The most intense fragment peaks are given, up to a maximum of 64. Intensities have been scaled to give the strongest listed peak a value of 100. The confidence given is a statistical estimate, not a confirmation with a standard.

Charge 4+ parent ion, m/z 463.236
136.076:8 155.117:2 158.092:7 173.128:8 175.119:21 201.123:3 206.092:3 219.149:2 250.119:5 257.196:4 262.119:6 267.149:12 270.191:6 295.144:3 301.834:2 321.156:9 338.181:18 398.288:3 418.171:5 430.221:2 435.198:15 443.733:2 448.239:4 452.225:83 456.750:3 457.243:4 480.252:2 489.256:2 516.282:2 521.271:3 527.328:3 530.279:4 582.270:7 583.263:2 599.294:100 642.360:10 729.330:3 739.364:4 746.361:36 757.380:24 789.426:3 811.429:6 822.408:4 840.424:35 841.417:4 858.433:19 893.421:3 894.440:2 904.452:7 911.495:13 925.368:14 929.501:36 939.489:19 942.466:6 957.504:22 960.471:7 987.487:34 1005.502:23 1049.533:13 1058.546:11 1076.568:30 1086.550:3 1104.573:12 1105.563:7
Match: RIKEDDTVFFFNYR 99%
Chemical formula: C86H124N22O24; Source protein: 2,3-bisphosphoglycerate-independent phosphoglycerate mutase (SMACR_03693, A0A8S9A4J1); Protein positions: 249-262; Protein's organism: Sordaria macrospora; Stretches of unproven order: R1-I2
Annotated peaks:
175.119,y1
338.181,y2
452.225,y3
599.294,y4
746.361,y5
893.421,y6
270.191,b2
398.288,b3
527.328,b4
642.360,b5
757.380,b6
858.433,b7
957.504,b8
1104.573,b9
158.092,y1-17
321.156,y2-17
435.198,y3-17
582.270,y4-17
729.330,y5-17
739.364,b6-18
840.424,b7-18
841.417,b7-17
939.489,b8-18
1086.550,b9-18
929.501,a8
1076.568,a9
173.128,int. TV-28
201.123,int. TV
262.119,int. FN
267.149,int. FF-28
295.144,int. FF
136.076,Imm-Y

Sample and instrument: The sample comes from Sordaria macrospora. Sample details: strain: R19027 (wild type); genotype: wild type; genome: PRJNA391581; material: mycelium; time: 7 days; medium: BMM liquid medium; method: trypsin digestion, pH 8. The peptides result from digestion with trypsin.